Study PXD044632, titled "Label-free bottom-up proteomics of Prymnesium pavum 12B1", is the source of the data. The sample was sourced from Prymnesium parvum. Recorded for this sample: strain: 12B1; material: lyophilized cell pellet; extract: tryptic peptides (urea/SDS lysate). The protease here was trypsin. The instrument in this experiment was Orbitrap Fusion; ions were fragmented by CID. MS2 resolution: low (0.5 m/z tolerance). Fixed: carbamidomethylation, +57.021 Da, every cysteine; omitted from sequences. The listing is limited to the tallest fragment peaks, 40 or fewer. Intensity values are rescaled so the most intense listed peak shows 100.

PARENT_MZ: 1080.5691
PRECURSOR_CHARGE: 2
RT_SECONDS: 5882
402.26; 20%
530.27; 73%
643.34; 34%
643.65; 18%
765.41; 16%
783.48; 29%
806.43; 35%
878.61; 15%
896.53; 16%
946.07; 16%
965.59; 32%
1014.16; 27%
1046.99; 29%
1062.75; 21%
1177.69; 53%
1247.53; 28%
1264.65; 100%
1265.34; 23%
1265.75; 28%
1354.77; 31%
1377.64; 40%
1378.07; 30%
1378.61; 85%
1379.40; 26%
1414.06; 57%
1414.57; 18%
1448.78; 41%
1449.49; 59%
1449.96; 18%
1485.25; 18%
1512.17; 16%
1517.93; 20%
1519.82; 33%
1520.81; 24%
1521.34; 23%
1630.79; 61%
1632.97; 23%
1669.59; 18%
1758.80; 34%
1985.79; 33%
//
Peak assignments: {"y10+": 1264.65, "y4+": 530.27, "b16+": 1630.79, "y9+": 1177.69, "y12+": 1448.78, "y11+": 1377.64, "y6+": 806.43, "y5+": 643.34, "b17+": 1758.80, "b19+": 1985.79, "y13+": 1519.82, "b11-H2O+": 965.59, "b14+": 1354.77, "b9+": 783.48, "y10-NH3+": 1247.53, "y13+ iso1": 1520.81, "y14+": 1632.97, "y8+": 1062.75, "y3+": 402.26, "b15+": 1517.93, "b10+": 896.53, "b9-H2O+": 765.41, "b10-H2O+": 878.61}
Candidate: ISQAGALAALSDQQYLQQVR (prob. 99%)
Matched intensity: 62% | Bond coverage: 12 of 19 | From protein: Aminotransferase class I/classII large domain-containing protein (AB1Y20_015718, A0AB34JYK1) | Position in protein: 275-294 | Taxon: Prymnesium parvum | Neutral mass: 2159.124 Da